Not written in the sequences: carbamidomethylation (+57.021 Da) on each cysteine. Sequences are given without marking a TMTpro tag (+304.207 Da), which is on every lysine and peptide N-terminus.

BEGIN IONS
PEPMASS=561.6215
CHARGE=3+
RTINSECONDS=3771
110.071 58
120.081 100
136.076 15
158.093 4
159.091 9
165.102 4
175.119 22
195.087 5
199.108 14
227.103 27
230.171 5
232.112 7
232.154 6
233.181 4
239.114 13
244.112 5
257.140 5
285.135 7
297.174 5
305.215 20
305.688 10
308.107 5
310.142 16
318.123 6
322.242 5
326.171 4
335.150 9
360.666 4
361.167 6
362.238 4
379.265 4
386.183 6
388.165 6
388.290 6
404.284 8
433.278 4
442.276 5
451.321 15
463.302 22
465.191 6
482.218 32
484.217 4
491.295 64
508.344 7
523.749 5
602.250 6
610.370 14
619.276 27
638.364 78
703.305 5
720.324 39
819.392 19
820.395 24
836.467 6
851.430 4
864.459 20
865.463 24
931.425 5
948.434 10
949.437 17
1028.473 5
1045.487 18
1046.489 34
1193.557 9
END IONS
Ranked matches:
1. WFPEVTHFCR (confidence 99%)
Mods: only the fixed ones
Chemical formula: C73[13C]7H112N18[15N]2O18S
Calculated monoisotopic mass: 1681.8360 Da
Error: +4.0 ppm
Backbone bonds with an ion: 9 of 9
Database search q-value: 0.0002
Species: Homo sapiens
Order not fixed by the main ion series: none
Assigned peaks: 110.071 [H immonium]; 120.081 [F immonium]; 158.093 [y1-NH3]; 159.091 [W immonium]; 175.119 [y1]; 199.108 [internal-PE-CO]; 227.103 [internal-PE]; 239.114 [internal-TH]; 257.140 [internal-HF-CO]; 285.135 [internal-HF]; 305.215 [whole tag]; 308.107 [internal-FC]; 310.142 [y4²⁺]; 318.123 [y2-NH3]; 326.171 [internal-PEV]; 335.150 [y2]; 360.666 [y5²⁺]; 386.183 [internal-THF]; 463.302 [a1]; 465.191 [y3-NH3]; 482.218 [y3]; 491.295 [b1]; 602.250 [y4-NH3]; 610.370 [a2]; 619.276 [y4]; 638.364 [b2]; 703.305 [y5-NH3]; 720.324 [y5]; 819.392 [y6]; 836.467 [a4]; 864.459 [b4]; 948.434 [y7]; 1028.473 [y8-NH3]; 1045.487 [y8]

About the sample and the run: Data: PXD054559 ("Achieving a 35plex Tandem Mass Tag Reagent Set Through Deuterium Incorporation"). The material is from Homo sapiens. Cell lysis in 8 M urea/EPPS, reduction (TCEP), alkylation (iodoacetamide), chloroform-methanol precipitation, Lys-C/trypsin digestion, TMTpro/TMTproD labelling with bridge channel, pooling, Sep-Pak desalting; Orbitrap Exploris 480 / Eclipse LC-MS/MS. Experimental condition: material: cells. The protease used was trypsin. The peptide ions were fragmented by HCD.